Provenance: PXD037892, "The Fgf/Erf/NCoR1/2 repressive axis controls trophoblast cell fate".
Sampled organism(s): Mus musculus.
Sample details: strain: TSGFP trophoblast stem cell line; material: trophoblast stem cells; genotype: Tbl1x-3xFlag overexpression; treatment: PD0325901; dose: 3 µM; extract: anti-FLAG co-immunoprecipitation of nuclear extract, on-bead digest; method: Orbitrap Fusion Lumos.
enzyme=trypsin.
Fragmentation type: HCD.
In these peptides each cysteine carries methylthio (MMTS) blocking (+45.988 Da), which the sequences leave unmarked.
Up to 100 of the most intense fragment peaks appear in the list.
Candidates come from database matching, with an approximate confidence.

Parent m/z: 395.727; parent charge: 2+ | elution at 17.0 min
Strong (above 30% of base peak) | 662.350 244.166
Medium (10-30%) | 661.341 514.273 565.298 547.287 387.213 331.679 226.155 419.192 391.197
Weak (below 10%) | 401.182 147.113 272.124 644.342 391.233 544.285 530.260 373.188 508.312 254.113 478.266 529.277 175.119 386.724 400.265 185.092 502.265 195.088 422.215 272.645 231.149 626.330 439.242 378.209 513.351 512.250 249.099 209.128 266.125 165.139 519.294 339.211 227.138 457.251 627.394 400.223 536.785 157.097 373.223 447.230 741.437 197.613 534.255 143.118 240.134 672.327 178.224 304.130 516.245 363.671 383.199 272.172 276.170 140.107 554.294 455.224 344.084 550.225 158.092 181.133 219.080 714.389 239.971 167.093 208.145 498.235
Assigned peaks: 662.35 y(6); 244.17 y(2); 565.30 y(5); 547.29 b(5); 387.21 parent-NH3²⁺; 331.68 y(6)²⁺; 226.16 b(2); 419.19 int(PSSF); 147.11 y(1); 272.12 int(PSS); 644.34 b(6); 391.23 y(3); 530.26 b(5)-NH3; 254.11 int(PSS-H2O); 478.27 y(4); 529.28 b(5)-H2O; 386.72 parent-H2O²⁺; 185.09 int(PS); 626.33 b(6)-H2O; 209.13 b(2)-NH3; 519.29 a(5); 227.14 y(2)-NH3; 400.22 b(4); 157.10 int(PS-CO); 373.22 y(3)-H2O; 516.25 int(PSSFP); 208.15 b(2)-H2O
Call: KPSSFPK
Chance of being right: 0.99
Modified residues: none | Formula: C37H59N9O10 | Calculated mass: 789.4385 Da | Share of listed intensity explained: 68% | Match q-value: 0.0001 | Measured neutral mass: 789.439 Da | Order taken from the database: none
Likely also present: CGHTNNLRPK, charge 3, m/z 395.86; its peaks: 344.08 b(3); 400.27 y(3); 513.35 y(4); 627.39 y(5); 741.44 y(6)